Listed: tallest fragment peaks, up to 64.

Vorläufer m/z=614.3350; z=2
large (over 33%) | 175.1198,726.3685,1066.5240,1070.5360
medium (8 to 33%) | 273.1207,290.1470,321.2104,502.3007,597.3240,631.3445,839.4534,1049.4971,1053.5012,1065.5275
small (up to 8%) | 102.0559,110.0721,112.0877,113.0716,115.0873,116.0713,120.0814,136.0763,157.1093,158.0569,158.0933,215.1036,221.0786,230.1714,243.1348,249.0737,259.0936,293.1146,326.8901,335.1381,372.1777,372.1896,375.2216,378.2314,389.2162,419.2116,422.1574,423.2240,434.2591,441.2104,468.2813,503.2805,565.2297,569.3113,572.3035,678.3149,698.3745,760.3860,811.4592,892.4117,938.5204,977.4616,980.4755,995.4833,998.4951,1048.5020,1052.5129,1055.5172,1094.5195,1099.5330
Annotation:
mz,ion
175.1198,y1 +R
290.1470,y2 +D
389.2162,y3 +V
502.3007,y4 +I
631.3445,y5 +E
760.3860,y6 +E
468.2813,b1 +[+304.2071]-Y
597.3240,b2 +E
726.3685,b3 +E
839.4534,b4 +I
938.5204,b5 +V
157.1093,y1-H2O
158.0933,y1-NH3
273.1207,y2-NH3
372.1896,y3-NH3
698.3745,a3
811.4592,a4
215.1036,int VD
243.1348,int EI
259.0936,int EE
372.1777,int EEI
102.0559,E immonium
112.0877,R-NH3 immonium
136.0763,Y immonium
Peptide: [+304.2071]-YEEIVDR (uncertain); else [+304.2071]-YEELVDR (uncertain)

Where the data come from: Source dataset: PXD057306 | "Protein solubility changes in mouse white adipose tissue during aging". Species: Mus musculus. Recorded for this sample: run type: fraction series; material: white adipose tissue; fraction: basic pH reverse phase fraction 12. Peptides were produced with trypsin as the protease. Tandem mass spectra were obtained on Q Exactive HF by means of HCD fragmentation.